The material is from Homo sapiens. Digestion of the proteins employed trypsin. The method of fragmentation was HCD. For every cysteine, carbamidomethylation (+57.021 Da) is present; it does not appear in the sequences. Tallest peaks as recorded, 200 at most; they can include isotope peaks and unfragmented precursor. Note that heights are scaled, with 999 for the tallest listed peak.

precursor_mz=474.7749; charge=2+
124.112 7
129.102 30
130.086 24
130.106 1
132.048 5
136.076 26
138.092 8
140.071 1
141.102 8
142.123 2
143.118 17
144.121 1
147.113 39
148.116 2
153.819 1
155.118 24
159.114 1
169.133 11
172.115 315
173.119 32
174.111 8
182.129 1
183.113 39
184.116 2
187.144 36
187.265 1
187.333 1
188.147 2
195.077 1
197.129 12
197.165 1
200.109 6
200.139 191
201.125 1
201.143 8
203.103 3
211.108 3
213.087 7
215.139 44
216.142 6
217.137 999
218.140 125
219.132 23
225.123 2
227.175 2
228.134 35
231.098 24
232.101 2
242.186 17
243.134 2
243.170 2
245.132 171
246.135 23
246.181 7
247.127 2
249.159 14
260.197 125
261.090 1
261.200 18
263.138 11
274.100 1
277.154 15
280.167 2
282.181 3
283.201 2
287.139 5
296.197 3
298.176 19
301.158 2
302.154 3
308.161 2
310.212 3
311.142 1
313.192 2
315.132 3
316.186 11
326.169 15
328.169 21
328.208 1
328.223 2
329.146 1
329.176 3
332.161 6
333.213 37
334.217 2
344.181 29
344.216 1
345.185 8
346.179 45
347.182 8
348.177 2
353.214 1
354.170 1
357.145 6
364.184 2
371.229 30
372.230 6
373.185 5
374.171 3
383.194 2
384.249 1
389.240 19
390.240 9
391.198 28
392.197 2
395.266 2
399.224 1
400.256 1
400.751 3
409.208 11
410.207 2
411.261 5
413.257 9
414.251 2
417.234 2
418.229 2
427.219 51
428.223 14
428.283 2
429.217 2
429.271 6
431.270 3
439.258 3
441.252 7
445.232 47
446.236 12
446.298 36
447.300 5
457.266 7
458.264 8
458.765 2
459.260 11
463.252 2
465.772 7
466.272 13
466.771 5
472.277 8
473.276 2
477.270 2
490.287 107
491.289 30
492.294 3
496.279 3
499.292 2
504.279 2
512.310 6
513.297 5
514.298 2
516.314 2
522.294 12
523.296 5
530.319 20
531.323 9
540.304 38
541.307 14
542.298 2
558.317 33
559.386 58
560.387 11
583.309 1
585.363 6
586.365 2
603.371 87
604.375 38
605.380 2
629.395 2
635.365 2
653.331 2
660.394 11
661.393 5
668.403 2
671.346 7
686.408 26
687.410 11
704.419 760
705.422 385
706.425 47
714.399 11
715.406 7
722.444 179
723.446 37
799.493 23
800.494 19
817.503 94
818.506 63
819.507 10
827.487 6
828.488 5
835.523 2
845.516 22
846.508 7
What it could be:
1. MITLTELK, probability 99%
Chemical formula: C42H77N9O13S
Monoisotopic mass: 947.5362 Da
Precursor error: -1.0 ppm
Protein match: Volume-regulated anion channel subunit LRRC8B (LRRC8B, Q6P9F7)
Position in protein: 1-8
Species: Homo sapiens
Measured neutral mass: 947.535 Da
Stretches of unproven order: none
Fragment ions: 147.113 [y1], 260.197 [y2], 389.240 [y3], 490.287 [y4], 603.371 [y5], 704.419 [y6], 817.503 [y7], 245.132 [b2], 346.179 [b3], 459.260 [b4], 129.102 [y1-H2O], 130.086 [y1-NH3], 242.186 [y2-H2O], 243.170 [y2-NH3], 371.229 [y3-H2O], 472.277 [y4-H2O], 585.363 [y5-H2O], 686.408 [y6-H2O], 799.493 [y7-H2O], 328.169 [b3-H2O], 441.252 [b4-H2O], 542.298 [b5-H2O], 671.346 [b6-H2O], 217.137 [a2], 431.270 [a4], 465.772 [precursor-H2O²⁺], 187.144 [internal-IT-CO], 197.129 [internal-IT-H2O], 203.103 [internal-TE-CO], 213.087 [internal-TE-H2O], 215.139 [internal-IT], 225.123 [internal-EL-H2O], 231.098 [internal-TE], 243.134 [internal-EL], 298.176 [internal-TLT-H2O], 310.212 [internal-ITL-H2O], 316.186 [internal-TLT], 326.169 [internal-LTE-H2O], 328.223 [internal-ITL], 344.181 [internal-LTE], 429.271 [internal-ITLT], 445.232 [internal-TLTE], 457.266 [internal-LTEL], 130.106 [y1-H2O M+1], 148.116 [y1 M+1], 188.147 [internal-IT-CO M+1], 216.142 [internal-IT M+1], 218.140 [a2 M+1], 232.101 [internal-TE M+1], 246.135 [b2 M+1], 261.200 [y2 M+1], 345.185 [internal-LTE M+1], 347.182 [b3 M+1], 372.230 [y3-H2O M+1], 390.240 [y3 M+1], 446.236 [internal-TLTE M+1], 473.276 [y4-H2O M+1], 491.289 [y4 M+1], 492.294 [y4 M+2], 586.365 [y5-H2O M+1], 604.375 [y5 M+1], 605.380 [y5 M+2], 687.410 [y6-H2O M+1], 705.422 [y6 M+1], 706.425 [y6 M+2], 800.494 [y7-H2O M+1], 818.506 [y7 M+1], 819.507 [y7 M+2]